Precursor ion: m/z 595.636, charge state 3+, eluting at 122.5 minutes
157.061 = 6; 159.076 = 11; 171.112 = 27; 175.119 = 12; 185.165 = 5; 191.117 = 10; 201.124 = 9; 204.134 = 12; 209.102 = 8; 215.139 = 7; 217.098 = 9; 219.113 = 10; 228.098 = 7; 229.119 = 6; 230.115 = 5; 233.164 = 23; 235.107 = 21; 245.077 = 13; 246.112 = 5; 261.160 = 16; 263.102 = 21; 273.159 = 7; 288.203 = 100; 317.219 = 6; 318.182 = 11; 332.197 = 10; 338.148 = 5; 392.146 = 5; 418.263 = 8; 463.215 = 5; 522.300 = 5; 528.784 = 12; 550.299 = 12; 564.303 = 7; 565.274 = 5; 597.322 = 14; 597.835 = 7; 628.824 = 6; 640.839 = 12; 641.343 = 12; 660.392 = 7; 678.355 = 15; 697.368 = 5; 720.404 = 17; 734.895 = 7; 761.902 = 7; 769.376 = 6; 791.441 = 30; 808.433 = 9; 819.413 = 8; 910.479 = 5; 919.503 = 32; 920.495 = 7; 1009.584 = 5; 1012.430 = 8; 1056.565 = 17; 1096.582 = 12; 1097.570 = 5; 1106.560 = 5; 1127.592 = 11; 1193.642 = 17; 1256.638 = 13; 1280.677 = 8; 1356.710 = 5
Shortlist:
* FDELSPSVDLLETGIK with a sodium ion in place of a proton (+21.982 Da) (unlocalised), probable
Measured neutral mass: 1783.886 Da
Fragment matches:
157.061 = 6 (none); 159.076 = 11 (none); 171.112 = 27 (none); 175.119 = 12 (none); 185.165 = 5 (none); 191.117 = 10 (none); 201.124 = 9 (y(4)-NH3++); 204.134 = 12 (none); 209.102 = 8 (none); 215.139 = 7 (none); 217.098 = 9 (none); 219.113 = 10 (none); 228.098 = 7 (none); 229.119 = 6 (none); 230.115 = 5 (none); 233.164 = 23 (none); 235.107 = 21 (a(2)); 245.077 = 13 (none); 246.112 = 5 (none); 261.160 = 16 (none); 263.102 = 21 (b(2)); 273.159 = 7 (none); 288.203 = 100 (none); 317.219 = 6 (y(3)); 318.182 = 11 (none); 332.197 = 10 (none); 338.148 = 5 (none); 392.146 = 5 (b(3)); 418.263 = 8 (y(4)); 463.215 = 5 (none); 522.300 = 5 (none); 528.784 = 12 (none); 550.299 = 12 (none); 564.303 = 7 (none); 565.274 = 5 (none); 597.322 = 14 (y(11)++); 597.835 = 7 (none); 628.824 = 6 (none); 640.839 = 12 (y(12)++); 641.343 = 12 (y(12)++ 13C); 660.392 = 7 (y(6)); 678.355 = 15 (none); 697.368 = 5 (y(13)++); 720.404 = 17 (none); 734.895 = 7 (none); 761.902 = 7 (y(14)++); 769.376 = 6 (none); 791.441 = 30 (none); 808.433 = 9 (none); 819.413 = 8 (y(15)++); 910.479 = 5 (y(8)); 919.503 = 32 (none); 920.495 = 7 (none); 1009.584 = 5 (none); 1012.430 = 8 (b(9)); 1056.565 = 17 (none); 1096.582 = 12 (y(10)); 1097.570 = 5 (none); 1106.560 = 5 (none); 1127.592 = 11 (none); 1193.642 = 17 (y(11)); 1256.638 = 13 (none); 1280.677 = 8 (y(12)); 1356.710 = 5 (none)

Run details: This sample is of Cupriavidus metallidurans CH34 origin. Proteolysis was carried out with trypsin. Instrument and fragmentation method: Orbitrap Exploris 480, HCD.